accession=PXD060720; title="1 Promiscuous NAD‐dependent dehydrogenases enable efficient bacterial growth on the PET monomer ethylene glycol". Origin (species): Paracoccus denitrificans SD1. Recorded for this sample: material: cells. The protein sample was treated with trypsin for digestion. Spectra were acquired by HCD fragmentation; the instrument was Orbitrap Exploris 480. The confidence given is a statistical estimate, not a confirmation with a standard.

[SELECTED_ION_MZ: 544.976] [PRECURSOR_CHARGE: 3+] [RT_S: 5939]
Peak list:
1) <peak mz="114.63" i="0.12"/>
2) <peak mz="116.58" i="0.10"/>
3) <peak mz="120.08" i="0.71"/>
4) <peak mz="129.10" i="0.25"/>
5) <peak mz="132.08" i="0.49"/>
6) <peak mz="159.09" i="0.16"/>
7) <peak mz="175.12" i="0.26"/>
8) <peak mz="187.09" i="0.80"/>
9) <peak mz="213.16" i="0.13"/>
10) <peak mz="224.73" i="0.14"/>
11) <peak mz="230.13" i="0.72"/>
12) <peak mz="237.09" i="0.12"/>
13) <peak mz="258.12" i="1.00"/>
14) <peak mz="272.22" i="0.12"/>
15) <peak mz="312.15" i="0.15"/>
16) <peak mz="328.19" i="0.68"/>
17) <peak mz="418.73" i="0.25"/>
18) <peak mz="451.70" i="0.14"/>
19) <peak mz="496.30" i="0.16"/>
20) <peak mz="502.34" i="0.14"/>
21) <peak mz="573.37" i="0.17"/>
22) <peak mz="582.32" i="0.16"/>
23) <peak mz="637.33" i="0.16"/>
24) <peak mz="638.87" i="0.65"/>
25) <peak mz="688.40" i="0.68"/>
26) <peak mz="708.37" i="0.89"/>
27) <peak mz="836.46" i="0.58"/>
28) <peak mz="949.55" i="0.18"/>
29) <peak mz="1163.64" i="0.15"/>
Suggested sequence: AWVLDVLKAEGYIR, probability 99%
PTMs: none
Formula: C77H121N19O20
Calculated mass: 1631.9035 Da
Matched intensity: 65%
Bond coverage: 8 of 13
Source protein: Small ribosomal subunit protein uS8 (rpsH, A1B041)
Organism: Paracoccus denitrificans
Order not shown by the fragments: A1-W2, D5-V6, E10-I13
Peaks accounted for: 159.09 imm W, 175.12 y1, 213.16 int(VL), 230.13 a2, 258.12 b2, 328.19 int(VLD), 418.73 y7 2+, 582.32 y10 2+, 637.33 y5, 638.87 y11 2+, 688.40 y12 2+, 708.37 y6, 836.46 y7, 949.55 y8, 1163.64 y10